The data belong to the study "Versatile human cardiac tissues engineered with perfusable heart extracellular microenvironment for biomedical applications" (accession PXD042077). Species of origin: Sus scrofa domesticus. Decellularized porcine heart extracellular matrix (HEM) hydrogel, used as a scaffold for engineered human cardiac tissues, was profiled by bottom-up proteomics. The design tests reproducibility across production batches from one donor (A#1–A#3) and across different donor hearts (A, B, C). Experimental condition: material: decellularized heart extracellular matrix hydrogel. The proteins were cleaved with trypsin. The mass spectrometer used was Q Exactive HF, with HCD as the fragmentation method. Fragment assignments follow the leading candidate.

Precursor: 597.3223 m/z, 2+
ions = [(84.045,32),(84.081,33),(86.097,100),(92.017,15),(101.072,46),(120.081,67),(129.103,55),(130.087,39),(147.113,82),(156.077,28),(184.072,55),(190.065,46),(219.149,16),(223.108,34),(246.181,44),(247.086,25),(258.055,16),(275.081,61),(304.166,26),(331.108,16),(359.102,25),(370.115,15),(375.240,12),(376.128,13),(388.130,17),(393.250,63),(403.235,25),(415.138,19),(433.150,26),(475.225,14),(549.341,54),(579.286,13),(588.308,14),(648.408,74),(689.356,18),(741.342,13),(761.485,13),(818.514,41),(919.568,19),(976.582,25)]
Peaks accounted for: 84.081 K-NH3 immonium | 86.097 L/I immonium | 120.081 F immonium | 129.103 y1-H2O+ | 130.087 y1-NH3+ | 147.113 y1+ | 190.065 a1+ | 246.181 y2+ | 247.086 a2+ | 275.081 b2+ | 304.166 internal GVF | 375.240 y3-H2O+ | 376.128 b3+ | 393.250 y3+ | 403.235 internal VGVF | 415.138 b4-H2O+ | 433.150 b4+ | 549.341 y5+ | 648.408 y6+ | 761.485 y7+ | 818.514 y8+ | 919.568 y9+ | 976.582 y10+
Leading candidate: (cam)-C(cam)GTGIVGVFVK
Probability correct: 0.90
Modifications: carbamidomethylation on the N-terminus and carbamidomethylation on C1
Precursor mass error: +2.2 ppm
Explained intensity: 71%
Backbone bonds with an ion: 9 of 10
Measured neutral mass: 1192.630 Da
Order not fixed by the main ion series: G7-V8